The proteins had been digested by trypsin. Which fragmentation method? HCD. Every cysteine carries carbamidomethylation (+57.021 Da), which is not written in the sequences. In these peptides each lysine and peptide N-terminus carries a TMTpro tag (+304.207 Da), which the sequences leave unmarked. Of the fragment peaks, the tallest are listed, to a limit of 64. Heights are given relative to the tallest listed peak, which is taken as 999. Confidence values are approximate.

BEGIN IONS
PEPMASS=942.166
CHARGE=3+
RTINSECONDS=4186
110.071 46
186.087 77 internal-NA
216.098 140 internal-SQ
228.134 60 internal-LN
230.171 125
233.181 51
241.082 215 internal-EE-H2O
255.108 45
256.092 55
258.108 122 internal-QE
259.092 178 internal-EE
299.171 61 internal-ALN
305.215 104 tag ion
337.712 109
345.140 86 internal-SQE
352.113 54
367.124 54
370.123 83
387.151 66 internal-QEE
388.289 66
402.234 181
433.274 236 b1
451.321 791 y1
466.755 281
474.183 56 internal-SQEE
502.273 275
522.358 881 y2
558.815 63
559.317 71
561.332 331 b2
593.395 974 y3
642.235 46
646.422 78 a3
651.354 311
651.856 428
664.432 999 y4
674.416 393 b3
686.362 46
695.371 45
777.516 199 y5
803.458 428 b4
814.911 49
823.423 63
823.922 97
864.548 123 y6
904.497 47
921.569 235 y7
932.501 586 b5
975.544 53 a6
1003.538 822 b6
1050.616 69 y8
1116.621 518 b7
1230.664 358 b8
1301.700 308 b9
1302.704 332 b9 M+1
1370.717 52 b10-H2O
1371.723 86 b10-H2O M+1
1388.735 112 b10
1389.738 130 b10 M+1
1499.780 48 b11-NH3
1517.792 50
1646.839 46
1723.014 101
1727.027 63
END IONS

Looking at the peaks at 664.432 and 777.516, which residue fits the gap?
The separation is 113.084, consistent with leucine or isoleucine (L/I) at residue mass 113.084.

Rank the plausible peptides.
QQLEEALNASQEEEGSLAAAK (confident)